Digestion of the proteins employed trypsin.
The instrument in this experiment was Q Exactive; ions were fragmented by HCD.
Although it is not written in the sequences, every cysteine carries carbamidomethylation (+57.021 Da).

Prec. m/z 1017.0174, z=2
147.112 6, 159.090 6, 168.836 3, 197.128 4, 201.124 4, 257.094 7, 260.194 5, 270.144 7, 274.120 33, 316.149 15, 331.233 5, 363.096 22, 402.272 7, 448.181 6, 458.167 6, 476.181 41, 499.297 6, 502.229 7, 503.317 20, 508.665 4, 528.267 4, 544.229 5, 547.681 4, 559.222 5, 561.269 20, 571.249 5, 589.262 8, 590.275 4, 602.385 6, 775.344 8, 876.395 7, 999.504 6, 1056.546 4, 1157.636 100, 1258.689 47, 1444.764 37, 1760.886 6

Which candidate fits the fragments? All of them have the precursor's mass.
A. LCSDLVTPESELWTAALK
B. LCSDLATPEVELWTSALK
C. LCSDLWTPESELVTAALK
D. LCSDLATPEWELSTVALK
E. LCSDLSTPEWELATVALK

Best fit: C
In terms of matched b and y ions, the counts are 9 for A, 7 for B, 14 for C, 7 for D and 8 for E.

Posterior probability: 0.99
Matched peaks:
  147.112 y(1)+
  260.194 y(2)+
  331.233 y(3)+
  402.272 y(4)+
  503.317 y(5)+
  602.385 y(6)+
  1157.636 y(11)+
  1258.689 y(12)+
  1444.764 y(13)+
  274.120 b(2)+
  476.181 b(4)+
  589.262 b(5)+
  775.344 b(6)+
  876.395 b(7)+
  458.167 b(4)-H2O+
  571.249 b(5)-H2O+
  561.269 a(5)+
  201.124 int VT
  316.149 int SDL
  363.096 int CSD
  502.229 int SDLW
  159.090 imm(W)